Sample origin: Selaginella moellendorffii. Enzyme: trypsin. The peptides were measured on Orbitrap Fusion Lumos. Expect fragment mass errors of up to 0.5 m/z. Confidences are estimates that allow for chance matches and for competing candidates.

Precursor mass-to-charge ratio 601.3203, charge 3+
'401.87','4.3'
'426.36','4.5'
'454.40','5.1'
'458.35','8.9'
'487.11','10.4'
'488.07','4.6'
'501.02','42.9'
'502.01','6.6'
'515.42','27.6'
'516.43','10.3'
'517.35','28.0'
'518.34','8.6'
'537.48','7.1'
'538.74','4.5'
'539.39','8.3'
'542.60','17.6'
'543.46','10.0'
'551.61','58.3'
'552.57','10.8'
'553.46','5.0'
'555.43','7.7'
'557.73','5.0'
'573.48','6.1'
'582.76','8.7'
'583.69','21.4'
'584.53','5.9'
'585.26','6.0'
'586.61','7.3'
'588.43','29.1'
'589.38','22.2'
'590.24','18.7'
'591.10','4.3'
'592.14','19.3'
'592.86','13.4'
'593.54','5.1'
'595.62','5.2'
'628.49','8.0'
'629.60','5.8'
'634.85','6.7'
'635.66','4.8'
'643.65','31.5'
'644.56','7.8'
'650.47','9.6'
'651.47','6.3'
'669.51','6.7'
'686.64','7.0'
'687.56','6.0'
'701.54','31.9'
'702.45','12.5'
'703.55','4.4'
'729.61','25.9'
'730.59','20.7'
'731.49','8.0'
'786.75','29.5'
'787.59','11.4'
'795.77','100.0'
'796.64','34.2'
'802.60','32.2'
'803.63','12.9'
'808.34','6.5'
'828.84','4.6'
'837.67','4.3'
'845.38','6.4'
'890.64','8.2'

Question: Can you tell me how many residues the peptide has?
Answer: A total of 16 residues.

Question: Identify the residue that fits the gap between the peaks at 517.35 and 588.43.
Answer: Delta = 71.08; match: alanine (A) (residue mass 71.04).

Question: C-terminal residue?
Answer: Lysine (K)

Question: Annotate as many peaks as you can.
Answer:
401.87 y8++
501.02 b8++
517.35 y5
518.34 y5 isotope
542.60 b9-H2O++
551.61 b9++
588.43 y6
643.65 b11++
701.54 y7
702.45 y7 isotope
795.77 y14++
802.60 y8
803.63 y8 isotope
837.67 b7

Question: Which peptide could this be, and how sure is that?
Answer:
  LVERPQNYTLAPDASK, probability 0.99

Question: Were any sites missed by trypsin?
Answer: Missed cleavages: none.

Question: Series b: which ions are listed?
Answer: b7, b8, b9 and b11.

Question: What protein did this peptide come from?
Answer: Coatomer subunit beta (SELMODRAFT_160340, D8T279), residues 783 to 798; it is shared, with other genes numbering 2.

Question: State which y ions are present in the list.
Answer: y5, y6, y7, y8 and y14.